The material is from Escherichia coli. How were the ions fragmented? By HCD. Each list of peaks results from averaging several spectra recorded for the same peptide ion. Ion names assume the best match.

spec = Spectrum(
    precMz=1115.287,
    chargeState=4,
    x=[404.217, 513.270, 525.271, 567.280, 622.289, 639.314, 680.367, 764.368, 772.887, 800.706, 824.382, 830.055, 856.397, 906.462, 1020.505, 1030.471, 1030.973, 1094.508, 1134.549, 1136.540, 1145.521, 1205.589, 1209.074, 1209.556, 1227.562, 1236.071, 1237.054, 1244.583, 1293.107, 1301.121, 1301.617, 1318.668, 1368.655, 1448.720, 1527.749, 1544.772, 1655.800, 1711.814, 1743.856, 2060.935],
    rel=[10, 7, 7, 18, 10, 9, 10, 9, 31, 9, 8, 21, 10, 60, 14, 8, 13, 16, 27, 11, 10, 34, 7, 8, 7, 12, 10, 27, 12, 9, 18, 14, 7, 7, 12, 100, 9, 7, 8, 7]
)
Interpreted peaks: y3 404.217 | y4 567.280 | y5 680.367 | y7 906.462 | y8 1020.505 | y9 1134.549 | y10 1205.589 | y11 1318.668 | y13 1544.772 | y13 2+ 772.887 | y15 1743.856 | b5 513.270 | b12 1368.655 | b15 1711.814 | b15 2+ 856.397 | b18 2060.935 | b18 2+ 1030.973 | b20 2+ 1145.521 | b21 2+ 1209.556 | b23 2+ 1301.617 | y13-NH3 1527.749 | y13-NH3 2+ 764.368 | y14-NH3 1655.800 | b22-H2O 2+ 1236.071 | b23-NH3 2+ 1293.107 | int. PEIAN 525.271 | int. PEIANN 639.314
Peptide: VGQIDGEAWHQFSQQYN[Deamidated]AQTQALLAQPEIANNPELYQEK (90%)
PTMs: deamidation on N17 | Monoisotopic mass: 4457.1200 Da | Intensity explained: 76% | From protein: Protein YdgA (ydgA, P77804) | Protein positions: 299-337 | Species: Escherichia coli | Residues the ladder does not order: V1-D5, G6-F12, S13-Q15, Y16-A18, Q19-T20, A22-L23, A25-Q26, P27-E28, P33-E34, Q37-K39